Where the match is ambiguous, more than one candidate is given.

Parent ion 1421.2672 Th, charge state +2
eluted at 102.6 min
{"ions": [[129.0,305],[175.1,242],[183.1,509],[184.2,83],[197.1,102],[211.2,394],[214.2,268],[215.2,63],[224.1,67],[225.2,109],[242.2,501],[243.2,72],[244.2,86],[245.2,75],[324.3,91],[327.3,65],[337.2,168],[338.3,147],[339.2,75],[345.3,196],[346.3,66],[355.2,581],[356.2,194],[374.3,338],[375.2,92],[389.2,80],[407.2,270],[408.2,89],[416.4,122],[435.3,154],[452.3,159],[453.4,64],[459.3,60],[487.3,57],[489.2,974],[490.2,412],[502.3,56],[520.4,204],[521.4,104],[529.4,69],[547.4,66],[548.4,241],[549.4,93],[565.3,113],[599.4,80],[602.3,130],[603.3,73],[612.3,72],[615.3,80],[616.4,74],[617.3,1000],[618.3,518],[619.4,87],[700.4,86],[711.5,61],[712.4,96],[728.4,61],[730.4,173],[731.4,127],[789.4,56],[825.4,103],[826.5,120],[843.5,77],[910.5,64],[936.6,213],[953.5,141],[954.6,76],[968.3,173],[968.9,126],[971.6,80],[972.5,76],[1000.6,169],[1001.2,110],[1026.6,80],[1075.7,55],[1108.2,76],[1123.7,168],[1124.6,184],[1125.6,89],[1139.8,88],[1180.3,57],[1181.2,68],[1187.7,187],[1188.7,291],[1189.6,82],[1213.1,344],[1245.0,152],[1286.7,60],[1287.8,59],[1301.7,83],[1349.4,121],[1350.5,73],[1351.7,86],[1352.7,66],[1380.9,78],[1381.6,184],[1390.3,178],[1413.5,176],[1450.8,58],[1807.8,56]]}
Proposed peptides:
1. QLLPIYDKPM[Oxidation]IYYPLSTLM[Oxidation]LAGIR, 99%
Mods: oxidation on M10 and oxidation on M19 | Formula: C133H213N29O35S2 | Calculated mass: 2840.5220 Da | Cleavages seen: 13 of 23 | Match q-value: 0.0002 | Precursor neutral mass: 2840.520 Da
Fragment matches: {"175.1": "y_1", "214.2": "a_2", "224.1": "b_2-H2O", "225.2": "b_2-NH3", "242.2": "b_2", "337.2": "b_3-H2O", "345.3": "y_3", "355.2": "b_3", "356.2": "b_3+i", "416.4": "y_4", "435.3": "b_4-NH3", "452.3": "b_4", "453.4": "b_4+i", "529.4": "y_5", "547.4": "b_5-H2O", "548.4": "b_5-NH3", "549.4": "b_5-NH3+i", "565.3": "b_5", "700.4": "a_6", "711.5": "b_6-NH3", "728.4": "b_6", "789.4": "y_7", "825.4": "b_7-H2O", "826.5": "b_7-NH3", "843.5": "b_7", "953.5": "b_8-H2O", "971.6": "b_8", "1187.7": "y_11"}

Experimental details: Sample details: organism: Salmonella enterica serovar Typhimurium; material: cells; medium: M9CA medium with glucose. The digestion used trypsin. Spectra were acquired on Orbitrap Fusion Lumos. MS2 resolution: low (0.5 m/z tolerance).